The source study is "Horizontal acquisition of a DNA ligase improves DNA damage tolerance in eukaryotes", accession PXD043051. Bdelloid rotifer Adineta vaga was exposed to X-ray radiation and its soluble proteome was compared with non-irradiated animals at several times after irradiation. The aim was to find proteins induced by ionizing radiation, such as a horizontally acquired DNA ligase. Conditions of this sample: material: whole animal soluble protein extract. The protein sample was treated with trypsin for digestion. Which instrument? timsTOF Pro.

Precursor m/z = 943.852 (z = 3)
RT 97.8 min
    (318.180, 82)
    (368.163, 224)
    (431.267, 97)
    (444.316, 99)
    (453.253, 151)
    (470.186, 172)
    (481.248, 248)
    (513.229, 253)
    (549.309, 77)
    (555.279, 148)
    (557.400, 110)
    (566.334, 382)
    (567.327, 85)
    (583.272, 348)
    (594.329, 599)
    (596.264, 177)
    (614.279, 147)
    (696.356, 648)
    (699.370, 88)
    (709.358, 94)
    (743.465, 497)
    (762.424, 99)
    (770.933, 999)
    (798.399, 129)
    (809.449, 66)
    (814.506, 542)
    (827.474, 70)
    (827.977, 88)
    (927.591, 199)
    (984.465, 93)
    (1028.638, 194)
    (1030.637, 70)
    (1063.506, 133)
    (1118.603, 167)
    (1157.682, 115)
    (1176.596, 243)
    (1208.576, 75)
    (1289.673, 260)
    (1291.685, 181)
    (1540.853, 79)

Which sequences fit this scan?
YGFLLPEDQIIPTGQETLAGELALLK (99%)

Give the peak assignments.
444.316 y4
557.400 y5
743.465 y7
814.506 y8
927.591 y9
1028.638 y10
1157.682 y11
1540.853 y15
770.933 y15 2+
827.474 y16 2+
1118.603 y21 2+
368.163 b3
481.248 b4
594.329 b5
1063.506 b9
1176.596 b10
1289.673 b11
762.424 y15-NH3 2+
453.253 a4
566.334 a5
318.180 int(GFL)
431.267 int(GFLL)
470.186 int(PEDQ)
513.229 int(PTGQE)
583.272 int(PEDQI)
614.279 int(PTGQET)
696.356 int(PEDQII)
827.977 y16 2+ 13C

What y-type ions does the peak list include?
y4, y5, y7, y8, y9, y10, y11, y15, y16 and y21.

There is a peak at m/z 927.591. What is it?
The annotation at m/z 927.591 is y9, which stands for the last 9 residues (LAGELALLK), charge 1+.

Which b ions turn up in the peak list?
b3, b4, b5, b9, b10 and b11.

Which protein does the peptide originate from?
Peptidase M14 domain-containing protein (BJG266_LOCUS2814, A0A813NZJ8, Adineta steineri), residues 401 to 426 (not unique: other genes encoding it, 2).